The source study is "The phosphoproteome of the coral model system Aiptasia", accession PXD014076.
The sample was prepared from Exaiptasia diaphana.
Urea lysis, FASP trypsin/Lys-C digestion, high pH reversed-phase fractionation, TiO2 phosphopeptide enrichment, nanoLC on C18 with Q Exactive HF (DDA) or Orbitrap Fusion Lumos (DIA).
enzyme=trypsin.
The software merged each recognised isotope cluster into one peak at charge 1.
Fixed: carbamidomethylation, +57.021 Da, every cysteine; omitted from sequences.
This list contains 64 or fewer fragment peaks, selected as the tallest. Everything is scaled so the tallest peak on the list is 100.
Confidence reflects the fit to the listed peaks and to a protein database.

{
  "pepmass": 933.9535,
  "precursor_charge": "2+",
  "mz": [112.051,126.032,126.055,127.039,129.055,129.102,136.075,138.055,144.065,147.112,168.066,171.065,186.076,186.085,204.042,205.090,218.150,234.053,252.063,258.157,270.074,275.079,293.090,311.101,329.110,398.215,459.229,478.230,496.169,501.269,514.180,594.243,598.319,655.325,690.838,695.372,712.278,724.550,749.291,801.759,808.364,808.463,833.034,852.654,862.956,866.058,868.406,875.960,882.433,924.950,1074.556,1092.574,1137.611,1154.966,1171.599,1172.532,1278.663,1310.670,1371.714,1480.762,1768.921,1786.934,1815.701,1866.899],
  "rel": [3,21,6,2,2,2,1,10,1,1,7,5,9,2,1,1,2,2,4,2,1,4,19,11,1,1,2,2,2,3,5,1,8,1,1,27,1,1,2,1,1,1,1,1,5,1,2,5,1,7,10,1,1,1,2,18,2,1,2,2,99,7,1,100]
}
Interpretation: RTS[Phospho]ASFSIELPPPGEAK
Certainty: 85%
Runners-up: RT[Phospho]SASFSIELPPPGEAK (prob. 5%)
Modifications: phosphorylation on S3
Matched intensity: 42%
Backbone bonds with an ion: 9 of 16
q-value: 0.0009
Taxon: Exaiptasia diaphana
Residues the ladder does not order: R1-T2, S3-A4, S5-F6, S7-E9, P13-E15
Ion assignments (first sequence): 147.11 y1; 218.15 y2; 501.27 y5; 598.32 y6; 695.37 y7; 808.46 y8; 1137.61 y11; 1371.71 y13; 258.16 b2; 1172.53 b10; 129.10 y1-H2O; 398.22 b4-H3PO4; 712.28 b6-H2O; 1074.56 b10-H3PO4; 1171.60 b11-H3PO4; 924.95 parent-H2O^2; 1866.90 parent